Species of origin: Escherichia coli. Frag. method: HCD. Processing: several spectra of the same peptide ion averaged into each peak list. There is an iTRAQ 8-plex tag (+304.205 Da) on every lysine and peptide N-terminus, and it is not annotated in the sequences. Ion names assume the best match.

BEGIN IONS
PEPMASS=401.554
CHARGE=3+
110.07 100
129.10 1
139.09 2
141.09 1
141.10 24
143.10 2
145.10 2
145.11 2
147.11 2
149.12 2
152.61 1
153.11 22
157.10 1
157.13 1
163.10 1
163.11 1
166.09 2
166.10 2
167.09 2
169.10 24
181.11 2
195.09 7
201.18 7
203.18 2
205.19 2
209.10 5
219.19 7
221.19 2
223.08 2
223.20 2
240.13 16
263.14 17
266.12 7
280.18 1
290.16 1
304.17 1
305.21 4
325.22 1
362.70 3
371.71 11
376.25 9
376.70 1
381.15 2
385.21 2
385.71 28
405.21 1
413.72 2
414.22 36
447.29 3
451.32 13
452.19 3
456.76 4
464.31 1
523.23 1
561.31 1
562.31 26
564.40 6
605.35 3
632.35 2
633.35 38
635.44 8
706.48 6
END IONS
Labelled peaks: 166.09 [y1 +F], 263.14 [y2 +P], 376.25 [b1 +A], 447.29 [b2 +A], 562.31 [b3 +D], 633.35 [b4 +A], 385.71 [b5++ +H], 414.22 [b6++ +G], 376.70 [b5-H2O++], 405.21 [b6-H2O++], 605.35 [a4], 167.09 [int HG-CO], 181.11 [int AH-CO], 195.09 [int HG], 209.10 [int AH], 266.12 [int AHG], 381.15 [int DAHG], 110.07 [immonium H], 305.21 [whole tag]
Putative IDs: {"AADAHGIPF": "99%"}
Calculated mass: 1201.6398 Da
Backbone bonds with an ion: 8 of 8
Protein match: L-lactate dehydrogenase (lldD, P33232)
Species: Escherichia coli
Residues the ladder does not order: none